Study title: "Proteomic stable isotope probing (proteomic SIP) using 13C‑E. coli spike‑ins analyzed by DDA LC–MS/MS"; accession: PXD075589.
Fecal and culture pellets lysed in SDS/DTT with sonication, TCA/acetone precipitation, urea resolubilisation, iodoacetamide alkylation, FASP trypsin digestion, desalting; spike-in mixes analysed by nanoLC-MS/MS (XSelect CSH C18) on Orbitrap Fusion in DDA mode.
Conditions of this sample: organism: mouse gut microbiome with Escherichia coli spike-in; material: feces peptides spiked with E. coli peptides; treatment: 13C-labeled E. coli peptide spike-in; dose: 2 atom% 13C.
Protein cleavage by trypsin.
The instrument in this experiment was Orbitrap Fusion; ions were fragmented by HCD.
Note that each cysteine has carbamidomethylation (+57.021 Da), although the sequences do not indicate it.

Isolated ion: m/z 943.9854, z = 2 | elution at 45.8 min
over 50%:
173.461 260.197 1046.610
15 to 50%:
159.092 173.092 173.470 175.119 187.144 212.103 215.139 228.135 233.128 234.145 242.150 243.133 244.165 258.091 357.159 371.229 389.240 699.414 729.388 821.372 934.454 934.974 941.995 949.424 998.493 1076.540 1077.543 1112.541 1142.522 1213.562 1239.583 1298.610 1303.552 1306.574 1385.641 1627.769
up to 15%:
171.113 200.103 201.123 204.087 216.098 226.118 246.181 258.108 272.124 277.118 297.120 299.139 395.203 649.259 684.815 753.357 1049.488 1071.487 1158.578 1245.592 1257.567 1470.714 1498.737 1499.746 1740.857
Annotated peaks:
ion	m/z
immonium W	159.09
b2	173.09
y2	260.20
y3-18	371.23
y3	389.24
b13-17^2	684.82
b7	729.39
precursor-18^2	934.97
b10	998.49
b11	1112.54
y10	1158.58
b12	1298.61
b13	1385.64
b14	1498.74
b14 13C	1499.75
b15	1627.77
b16	1740.86
Leading candidate: TALEGTRPGDNWSIELK, 99%
Precursor error: +1.5 ppm
Bond coverage: 9 of 16